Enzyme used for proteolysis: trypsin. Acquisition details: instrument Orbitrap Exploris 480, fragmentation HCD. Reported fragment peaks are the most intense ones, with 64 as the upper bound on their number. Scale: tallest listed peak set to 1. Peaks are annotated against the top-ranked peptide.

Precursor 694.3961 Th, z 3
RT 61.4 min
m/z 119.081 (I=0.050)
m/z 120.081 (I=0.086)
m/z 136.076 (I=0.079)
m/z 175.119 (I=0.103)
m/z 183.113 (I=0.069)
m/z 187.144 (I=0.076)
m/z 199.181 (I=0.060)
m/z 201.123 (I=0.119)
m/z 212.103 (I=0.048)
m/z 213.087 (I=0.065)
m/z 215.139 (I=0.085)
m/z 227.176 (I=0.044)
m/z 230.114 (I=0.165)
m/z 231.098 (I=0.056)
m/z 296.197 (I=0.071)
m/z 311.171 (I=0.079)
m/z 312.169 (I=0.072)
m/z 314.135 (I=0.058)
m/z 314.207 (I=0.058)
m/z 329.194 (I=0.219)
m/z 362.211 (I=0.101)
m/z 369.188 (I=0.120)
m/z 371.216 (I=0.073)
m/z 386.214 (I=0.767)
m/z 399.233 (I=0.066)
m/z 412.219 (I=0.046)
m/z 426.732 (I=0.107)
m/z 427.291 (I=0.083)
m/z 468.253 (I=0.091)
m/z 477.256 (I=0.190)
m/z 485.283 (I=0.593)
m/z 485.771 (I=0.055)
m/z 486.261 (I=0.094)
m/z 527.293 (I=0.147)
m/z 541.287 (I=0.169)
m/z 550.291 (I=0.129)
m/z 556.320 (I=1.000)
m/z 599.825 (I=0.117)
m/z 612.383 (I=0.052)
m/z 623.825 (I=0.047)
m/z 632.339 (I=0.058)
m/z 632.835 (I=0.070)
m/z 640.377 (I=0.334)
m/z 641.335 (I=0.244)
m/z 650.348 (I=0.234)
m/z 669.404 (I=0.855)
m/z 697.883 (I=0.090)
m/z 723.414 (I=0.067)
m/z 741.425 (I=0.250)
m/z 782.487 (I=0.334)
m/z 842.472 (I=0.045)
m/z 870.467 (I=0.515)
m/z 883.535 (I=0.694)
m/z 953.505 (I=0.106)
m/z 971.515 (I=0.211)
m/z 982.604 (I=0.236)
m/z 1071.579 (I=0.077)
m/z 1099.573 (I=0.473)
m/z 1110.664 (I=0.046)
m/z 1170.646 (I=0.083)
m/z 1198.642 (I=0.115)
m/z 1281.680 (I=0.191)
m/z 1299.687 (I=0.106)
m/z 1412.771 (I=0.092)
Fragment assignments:
- 175.12: y1
- 329.19: y3
- 386.21: y4
- 485.28: y5
- 556.32: y6
- 669.40: y7
- 782.49: y8
- 883.54: y9
- 982.60: y10
- 1110.66: y11
- 399.23: b3
- 527.29: b4
- 640.38: b5
- 741.43: b6
- 371.22: b6 2+
- 870.47: b7
- 971.52: b8
- 486.26: b8 2+
- 1099.57: b9
- 550.29: b9 2+
- 1198.64: b10
- 599.83: b10 2+
- 1299.69: b11
- 650.35: b11 2+
- 1412.77: b12
- 312.17: y3-NH3
- 369.19: y4-NH3
- 468.25: y5-NH3
- 723.41: b6-H2O
- 362.21: b6-H2O 2+
- 426.73: b7-H2O 2+
- 953.51: b8-H2O
- 477.26: b8-H2O 2+
- 541.29: b9-H2O 2+
- 1281.68: b11-H2O
- 697.88: b12-H2O 2+
- 612.38: a5
- 842.47: a7
- 1071.58: a9
- 1170.65: a10
- 183.11: int(VT-H2O)
- 187.14: int(LT-CO)
- 199.18: int(LI-CO)
- 201.12: int(VT)
- 212.10: int(GPG)
- 213.09: int(TE-H2O)
- 215.14: int(LT)
- 227.18: int(LI)
- 230.11: int(TQ)
- 231.10: int(TE)
- 296.20: int(VTL-H2O)
- 311.17: int(VGPG)
- 314.21: int(VTL)
- 427.29: int(VTLI)
Top candidate: RIEQLTETQVTLIAVGPGR
Chance of being right: 99%
Not ruled out: none
Modified residues: none
Molecular formula: C90H157N27O29
Calculated mass: 2080.1641 Da
Precursor mass error: +1.2 ppm
Cleavages seen: 15 of 18
Precursor neutral mass: 2080.166 Da